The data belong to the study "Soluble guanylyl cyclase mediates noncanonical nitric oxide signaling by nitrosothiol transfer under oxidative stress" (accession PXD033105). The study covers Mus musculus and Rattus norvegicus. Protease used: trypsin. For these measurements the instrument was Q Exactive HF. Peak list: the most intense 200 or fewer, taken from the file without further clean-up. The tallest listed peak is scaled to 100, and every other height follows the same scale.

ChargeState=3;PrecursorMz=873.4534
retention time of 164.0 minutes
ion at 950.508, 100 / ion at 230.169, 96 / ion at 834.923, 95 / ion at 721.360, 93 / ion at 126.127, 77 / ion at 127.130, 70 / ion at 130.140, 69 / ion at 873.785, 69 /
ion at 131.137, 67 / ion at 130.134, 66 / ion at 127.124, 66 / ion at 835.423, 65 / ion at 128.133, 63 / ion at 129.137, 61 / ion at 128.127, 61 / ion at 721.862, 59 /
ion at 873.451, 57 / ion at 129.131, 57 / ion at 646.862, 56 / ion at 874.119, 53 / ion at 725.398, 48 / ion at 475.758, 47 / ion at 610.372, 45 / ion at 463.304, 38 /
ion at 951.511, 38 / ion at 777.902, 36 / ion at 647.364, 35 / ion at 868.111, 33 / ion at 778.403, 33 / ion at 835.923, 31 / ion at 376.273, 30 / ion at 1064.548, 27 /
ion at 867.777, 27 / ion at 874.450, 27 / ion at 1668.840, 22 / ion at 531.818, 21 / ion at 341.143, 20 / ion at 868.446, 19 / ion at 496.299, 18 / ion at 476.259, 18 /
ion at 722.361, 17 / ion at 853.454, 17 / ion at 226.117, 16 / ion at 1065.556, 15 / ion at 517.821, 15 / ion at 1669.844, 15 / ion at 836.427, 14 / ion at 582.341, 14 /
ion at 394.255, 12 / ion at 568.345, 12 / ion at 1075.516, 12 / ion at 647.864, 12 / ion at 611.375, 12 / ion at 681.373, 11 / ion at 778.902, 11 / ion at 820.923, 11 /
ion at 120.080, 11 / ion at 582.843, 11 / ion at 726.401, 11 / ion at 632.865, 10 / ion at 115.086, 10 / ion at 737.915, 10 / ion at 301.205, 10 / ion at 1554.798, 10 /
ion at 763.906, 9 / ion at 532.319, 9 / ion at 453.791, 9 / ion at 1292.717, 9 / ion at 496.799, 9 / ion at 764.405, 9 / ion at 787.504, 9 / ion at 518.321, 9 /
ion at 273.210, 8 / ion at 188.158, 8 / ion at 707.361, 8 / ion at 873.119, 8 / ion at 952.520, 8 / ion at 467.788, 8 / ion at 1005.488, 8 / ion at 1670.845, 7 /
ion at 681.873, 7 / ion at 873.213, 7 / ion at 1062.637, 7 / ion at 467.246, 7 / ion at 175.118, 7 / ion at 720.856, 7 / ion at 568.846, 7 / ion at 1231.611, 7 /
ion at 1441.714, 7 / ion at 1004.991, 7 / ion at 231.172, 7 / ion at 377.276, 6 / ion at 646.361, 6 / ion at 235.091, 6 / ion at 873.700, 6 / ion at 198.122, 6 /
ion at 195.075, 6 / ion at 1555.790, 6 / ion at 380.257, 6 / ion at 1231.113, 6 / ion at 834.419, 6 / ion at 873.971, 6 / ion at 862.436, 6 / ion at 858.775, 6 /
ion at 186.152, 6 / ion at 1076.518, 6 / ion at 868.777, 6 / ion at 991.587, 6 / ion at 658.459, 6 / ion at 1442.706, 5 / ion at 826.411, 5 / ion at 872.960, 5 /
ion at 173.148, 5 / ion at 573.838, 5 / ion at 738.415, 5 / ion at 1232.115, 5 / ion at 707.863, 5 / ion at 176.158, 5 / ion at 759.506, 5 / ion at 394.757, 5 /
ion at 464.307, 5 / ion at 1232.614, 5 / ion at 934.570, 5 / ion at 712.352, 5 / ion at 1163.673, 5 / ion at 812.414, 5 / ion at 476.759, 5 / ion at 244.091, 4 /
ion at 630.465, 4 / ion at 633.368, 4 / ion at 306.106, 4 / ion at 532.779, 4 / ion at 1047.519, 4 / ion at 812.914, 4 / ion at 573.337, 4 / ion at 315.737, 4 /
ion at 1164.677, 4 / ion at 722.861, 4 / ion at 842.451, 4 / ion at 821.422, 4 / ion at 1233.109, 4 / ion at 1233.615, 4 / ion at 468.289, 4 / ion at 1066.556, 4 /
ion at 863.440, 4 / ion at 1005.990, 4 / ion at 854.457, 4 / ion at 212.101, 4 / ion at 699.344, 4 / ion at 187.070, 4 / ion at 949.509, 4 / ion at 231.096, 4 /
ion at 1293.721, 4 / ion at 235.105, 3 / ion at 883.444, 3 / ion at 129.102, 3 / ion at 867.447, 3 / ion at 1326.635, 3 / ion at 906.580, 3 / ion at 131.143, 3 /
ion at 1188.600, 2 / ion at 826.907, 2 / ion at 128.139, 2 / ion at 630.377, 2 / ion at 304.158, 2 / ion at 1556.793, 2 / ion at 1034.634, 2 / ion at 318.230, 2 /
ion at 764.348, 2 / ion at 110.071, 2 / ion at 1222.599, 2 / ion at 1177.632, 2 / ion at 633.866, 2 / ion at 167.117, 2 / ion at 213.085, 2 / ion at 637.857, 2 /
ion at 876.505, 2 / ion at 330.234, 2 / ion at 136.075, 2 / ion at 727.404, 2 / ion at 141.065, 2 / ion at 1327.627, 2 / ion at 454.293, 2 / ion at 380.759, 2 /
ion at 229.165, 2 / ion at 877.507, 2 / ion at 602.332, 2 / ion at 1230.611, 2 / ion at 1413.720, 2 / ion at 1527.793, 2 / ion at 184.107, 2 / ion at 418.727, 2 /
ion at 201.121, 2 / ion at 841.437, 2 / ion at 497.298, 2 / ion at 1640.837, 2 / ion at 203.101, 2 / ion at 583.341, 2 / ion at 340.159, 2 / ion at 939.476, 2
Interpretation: (+229.16)-AK(+229.16)EFGATEC(+45.99)INPQDFSK(+229.16)
P(correct): 99%
Modifications: a TMT 6/10/11-plex tag on the N-terminus, a TMT 6/10/11-plex tag on K2, methylthio (MMTS) blocking on C9 and a TMT 6/10/11-plex tag on K17; Elemental formula: C107[13C]12H187N24[15N]3O34S2; Mass error: -4.0 ppm; Intensity explained: 86%; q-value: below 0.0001
Fragment ions:
m/z 120.080: imm. F
m/z 126.127: reporter ion
m/z 127.124: reporter ion
m/z 127.130: reporter ion
m/z 128.127: reporter ion
m/z 128.133: reporter ion
m/z 128.139: reporter ion
m/z 129.131: reporter ion
m/z 129.137: reporter ion
m/z 130.134: reporter ion
m/z 130.140: reporter ion
m/z 131.137: reporter ion
m/z 131.143: reporter ion
m/z 184.107: internal NP-CO
m/z 198.122: internal PQ-CO
m/z 203.101: internal TE-CO
m/z 212.101: internal NP
m/z 213.085: internal TE-H2O
m/z 226.117: internal PQ
m/z 230.169: cleaved tag
m/z 231.096: internal TE
m/z 231.172: cleaved tag M+1
m/z 235.105: internal FS
m/z 244.091: internal QD
m/z 273.210: a1
m/z 301.205: b1
m/z 340.159: internal NPQ
m/z 341.143: internal PQD
m/z 376.273: y1
m/z 377.276: y1 M+1
m/z 394.255: b3²⁺
m/z 394.757: b3²⁺ M+1
m/z 463.304: y2
m/z 464.307: y2 M+1
m/z 467.246: y6-NH3²⁺
m/z 467.788: b4²⁺
m/z 468.289: b4²⁺ M+1
m/z 475.758: y6²⁺
m/z 476.259: y6²⁺ M+1
m/z 476.759: y6²⁺ M+2
m/z 496.299: b5²⁺
m/z 496.799: b5²⁺ M+1
m/z 497.298: b5²⁺ M+2
m/z 531.818: b6²⁺
m/z 532.319: b6²⁺ M+1
m/z 532.779: y7²⁺
m/z 573.337: b7-H2O²⁺
m/z 573.838: b7-H2O²⁺ M+1
m/z 582.341: b7²⁺
m/z 582.843: b7²⁺ M+1
m/z 583.341: b7²⁺ M+2
m/z 610.372: y3
m/z 611.375: y3 M+1
m/z 630.465: a2
m/z 637.857: b8-H2O²⁺
m/z 646.862: b8²⁺
m/z 647.364: b8²⁺ M+1
m/z 647.864: b8²⁺ M+2
m/z 658.459: b2
m/z 712.352: b9-H2O²⁺
m/z 721.360: b9²⁺
m/z 721.862: b9²⁺ M+1
m/z 722.361: b9²⁺ M+2
m/z 722.861: b9²⁺ M+3
m/z 725.398: y4
m/z 726.401: y4 M+1
m/z 727.404: y4 M+2
m/z 759.506: a3
m/z 777.902: b10²⁺
m/z 778.403: b10²⁺ M+1
m/z 778.902: b10²⁺ M+2
m/z 787.504: b3
m/z 826.411: b11-NH3²⁺
m/z 826.907: b11-NH3²⁺ M+1
m/z 834.923: b11²⁺
m/z 835.423: b11²⁺ M+1
m/z 835.923: b11²⁺ M+2
m/z 836.427: b11²⁺ M+3
m/z 853.454: y5
m/z 854.457: y5 M+1
m/z 867.447: p-H2O³⁺
m/z 867.777: p-NH3³⁺
m/z 868.111: p-NH3³⁺ M+1
m/z 868.446: p-NH3³⁺ M+2
m/z 868.777: p-NH3³⁺ M+3
m/z 873.451: p³⁺
m/z 873.785: p³⁺ M+1
m/z 874.119: p³⁺ M+2
m/z 874.450: p³⁺ M+3
m/z 883.444: b12²⁺
m/z 906.580: a4
m/z 934.570: b4
m/z 950.508: y6
m/z 951.511: y6 M+1
m/z 952.520: y6 M+2
m/z 991.587: b5
m/z 1004.991: b14²⁺
m/z 1005.488: b14²⁺ M+1
m/z 1005.990: b14²⁺ M+2
m/z 1034.634: a6
m/z 1047.519: y7-NH3
m/z 1062.637: b6
m/z 1064.548: y7
m/z 1065.556: y7 M+1
m/z 1066.556: y7 M+2
m/z 1163.673: b7
m/z 1164.677: b7 M+1
m/z 1177.632: y8
m/z 1292.717: b8
m/z 1293.721: b8 M+1
m/z 1326.635: y9
m/z 1327.627: y9 M+1
m/z 1413.720: a9
m/z 1441.714: b9
m/z 1442.706: b9 M+1
m/z 1554.798: b10
m/z 1555.790: b10 M+1
m/z 1556.793: b10 M+2
m/z 1640.837: a11
m/z 1668.840: b11
m/z 1669.844: b11 M+1
m/z 1670.845: b11 M+2